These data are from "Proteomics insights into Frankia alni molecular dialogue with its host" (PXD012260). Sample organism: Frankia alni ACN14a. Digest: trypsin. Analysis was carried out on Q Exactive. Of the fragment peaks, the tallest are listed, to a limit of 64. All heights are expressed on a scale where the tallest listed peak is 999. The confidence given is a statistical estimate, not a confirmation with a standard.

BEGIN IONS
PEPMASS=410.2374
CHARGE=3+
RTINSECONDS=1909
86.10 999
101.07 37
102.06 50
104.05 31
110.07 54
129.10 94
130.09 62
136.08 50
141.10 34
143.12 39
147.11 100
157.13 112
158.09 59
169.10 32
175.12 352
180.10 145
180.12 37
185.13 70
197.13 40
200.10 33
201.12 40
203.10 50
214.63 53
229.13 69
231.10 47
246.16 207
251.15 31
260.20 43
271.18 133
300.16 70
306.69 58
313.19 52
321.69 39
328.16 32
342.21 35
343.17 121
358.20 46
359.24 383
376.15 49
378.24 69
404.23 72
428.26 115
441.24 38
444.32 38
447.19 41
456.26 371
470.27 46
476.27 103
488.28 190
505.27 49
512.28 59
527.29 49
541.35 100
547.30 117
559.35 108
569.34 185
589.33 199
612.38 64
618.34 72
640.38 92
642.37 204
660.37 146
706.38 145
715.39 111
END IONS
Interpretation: GRELIATELAR - 0.99
Formula: C52H93N17O17
Calculated monoisotopic mass: 1227.6935 Da
Precursor mass error: -2.6 ppm
Bond coverage: 8 of 10
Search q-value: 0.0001
Protein match: Terpene synthesis protein (FRAAL5491, Q0REI6)
Taxon: Frankia alni
Fragment matches:
86.10  immonium L/I
102.06  immonium E
158.09  y1-NH3
175.12  y1
180.12  y3^2
203.10  int. TE-CO
229.13  y2-NH3
231.10  int. TE
246.16  y2
321.69  y6-H2O^2
342.21  y3-NH3
343.17  b3
359.24  y3
404.23  parent-H2O^3
428.26  a4
456.26  b4
470.27  y4-H2O
488.28  y4
541.35  a5
569.34  b5
589.33  y5
612.38  a6
640.38  b6
660.37  y6
Likely co-fragmented peptide: IAQQAPAAGMLR [z=3] - b2 185.13, b3 313.19, b4 441.24, y4 476.27, b5 512.28, y5 547.30, y6 618.34, y7 715.39